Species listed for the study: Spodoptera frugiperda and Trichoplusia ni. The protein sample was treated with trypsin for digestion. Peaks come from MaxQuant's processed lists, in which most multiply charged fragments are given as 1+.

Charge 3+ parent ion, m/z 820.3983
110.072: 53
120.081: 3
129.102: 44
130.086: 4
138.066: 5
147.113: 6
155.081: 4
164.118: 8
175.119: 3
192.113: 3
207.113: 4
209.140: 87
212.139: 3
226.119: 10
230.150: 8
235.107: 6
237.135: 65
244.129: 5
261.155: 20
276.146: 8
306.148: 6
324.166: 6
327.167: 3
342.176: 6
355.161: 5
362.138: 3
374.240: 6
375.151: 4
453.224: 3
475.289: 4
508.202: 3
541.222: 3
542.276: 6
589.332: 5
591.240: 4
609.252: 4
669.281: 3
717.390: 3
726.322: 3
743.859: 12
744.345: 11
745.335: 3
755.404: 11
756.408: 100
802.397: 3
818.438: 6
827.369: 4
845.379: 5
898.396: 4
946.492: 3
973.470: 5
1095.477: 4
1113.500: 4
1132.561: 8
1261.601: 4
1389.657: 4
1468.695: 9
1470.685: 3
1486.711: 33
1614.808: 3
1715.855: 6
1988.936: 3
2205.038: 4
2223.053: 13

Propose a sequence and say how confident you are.
HVSFASDTKPGAEGEQTQNTLNK, 99%

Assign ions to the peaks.
110.072 is Imm-H, 120.081 is Imm-F, 129.102 is y1-H2O, 130.086 is y1-NH3, 147.113 is y1, 155.081 is internal PG, 207.113 is internal SF-CO, 209.140 is a2, 212.139 is internal TK-H2O, 226.119 is internal PGA, 230.150 is internal TK, 235.107 is internal SF, 237.135 is b2, 244.129 is y2-NH3, 261.155 is y2, 306.148 is b6-H2O++, 324.166 is b3, 355.161 is internal PGAE, 374.240 is y3, 375.151 is internal ASDT, 453.224 is b4-H2O, 475.289 is y4, 541.222 is internal PGAEGE, 542.276 is b5, 589.332 is y5, 717.390 is y6, 726.322 is b7-H2O, 743.859 is y14++, 818.438 is y7, 827.369 is b8-H2O, 845.379 is b8, 946.492 is y8, 973.470 is b9, 1132.561 is y10, 1261.601 is y11, 1389.657 is y13, 1468.695 is y14-H2O, 1486.711 is y14, 1614.808 is y15, 1715.855 is y16, 1988.936 is y19, 2205.038 is y21-H2O, 2223.053 is y21